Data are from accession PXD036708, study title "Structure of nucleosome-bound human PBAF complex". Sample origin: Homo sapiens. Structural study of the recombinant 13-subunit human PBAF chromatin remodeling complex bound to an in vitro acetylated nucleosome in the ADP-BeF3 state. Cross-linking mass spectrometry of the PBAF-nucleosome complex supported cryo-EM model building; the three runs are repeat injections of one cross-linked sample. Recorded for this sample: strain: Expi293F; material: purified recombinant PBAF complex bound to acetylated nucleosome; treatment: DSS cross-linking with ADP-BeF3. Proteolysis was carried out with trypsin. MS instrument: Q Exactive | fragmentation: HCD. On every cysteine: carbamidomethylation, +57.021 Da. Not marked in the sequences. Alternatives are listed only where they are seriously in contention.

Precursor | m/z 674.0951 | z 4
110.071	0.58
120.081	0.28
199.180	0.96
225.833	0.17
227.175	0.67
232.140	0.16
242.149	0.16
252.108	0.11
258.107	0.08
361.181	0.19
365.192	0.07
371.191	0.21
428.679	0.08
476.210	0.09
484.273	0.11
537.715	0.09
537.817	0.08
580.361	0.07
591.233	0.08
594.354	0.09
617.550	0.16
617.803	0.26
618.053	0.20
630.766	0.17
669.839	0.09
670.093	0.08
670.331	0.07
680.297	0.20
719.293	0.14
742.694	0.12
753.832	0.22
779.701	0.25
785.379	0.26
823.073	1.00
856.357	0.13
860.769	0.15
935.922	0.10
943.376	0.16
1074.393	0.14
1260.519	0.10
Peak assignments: immonium H at 110.071, immonium F at 120.081, a2 at 199.180, b2 at 227.175, y2 at 232.140, int. IQ at 242.149, int. HN at 252.108, int. QE at 258.107, y3 at 361.181, int. IHN at 365.192, int. IQE at 371.191, y7++ at 428.679, y4 at 476.210, int. LIQE at 484.273, y9++ at 537.715, b9++ at 537.817, y5 at 591.233, b10++ at 594.354, y21++++ at 617.550, y21++++ isotope at 617.803, y21++++ 2nd isotope at 618.053, y11++ at 630.766, parent-NH3++++ at 669.839, parent-NH3++++ isotope at 670.093, y12++ at 680.297, y6 at 719.293, y19+++ at 742.694, y13++ at 753.832, y20+++ at 785.379, y21+++ at 823.073, y7 at 856.357, y22+++ at 860.769, y16++ at 935.922, y8 at 943.376, y11 at 1260.519
Peptide candidates:
1. LLIQELIHNLFVSVMSHQDDEGR	0.99
Calculated mass: 2692.3643 Da | Precursor error: -4.8 ppm | Intensity explained: 92% | Bonds covered: 17 of 22 | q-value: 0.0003 | Protein: Protein polybromo-1 (PBRM1, Q86U86) | Protein positions: 776-798 | Observed mass: 2692.351 Da | Specificity: one end was not made by the enzyme | Residues whose order the peaks leave open: E5-I7, H8-N9, S13-V14, G22-R23